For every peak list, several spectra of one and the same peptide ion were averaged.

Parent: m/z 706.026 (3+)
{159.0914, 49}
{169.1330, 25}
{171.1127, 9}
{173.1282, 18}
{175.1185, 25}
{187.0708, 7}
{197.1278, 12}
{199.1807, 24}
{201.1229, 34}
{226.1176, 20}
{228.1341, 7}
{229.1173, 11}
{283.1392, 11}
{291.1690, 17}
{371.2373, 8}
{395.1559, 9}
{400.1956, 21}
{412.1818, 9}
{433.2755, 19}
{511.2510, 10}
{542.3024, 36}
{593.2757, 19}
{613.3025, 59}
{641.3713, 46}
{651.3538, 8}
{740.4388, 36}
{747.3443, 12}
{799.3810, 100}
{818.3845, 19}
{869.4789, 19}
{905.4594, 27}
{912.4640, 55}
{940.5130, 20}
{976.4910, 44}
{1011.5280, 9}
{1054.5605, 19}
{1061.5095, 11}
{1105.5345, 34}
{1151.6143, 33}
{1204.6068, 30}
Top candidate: VM[Oxidation]QAFPGAFPNAEVVGNPVR
Match confidence: very high, 99%
Modified residues: oxidation on M2 | Calculated monoisotopic mass: 2115.0571 Da | Cleavages seen: 12 of 19 | Protein: UDP-N-acetylglucosamine--N-acetylmuramyl-(pentapeptide) pyrophosphoryl-undecaprenol N-acetylglucosamine transferase (murG, P17443) | Protein's organism: Escherichia coli | Order taken from the database: V1-F5, P6-G7, G16-N17, P18-V19
Peak labels:
m/z 175.1185: y1
m/z 226.1176: PGA internal
m/z 283.1392: PNA internal
m/z 371.2373: y3
m/z 412.1818: PNAE internal
m/z 511.2510: PNAEV internal
m/z 542.3024: y5
m/z 593.2757: b5
m/z 641.3713: y6
m/z 740.4388: y7
m/z 747.3443: b7
m/z 818.3845: b8
m/z 869.4789: y8
m/z 940.5130: y9
m/z 1054.5605: y10
m/z 1151.6143: y11

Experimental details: Sample species: Escherichia coli. The fragments were produced by HCD.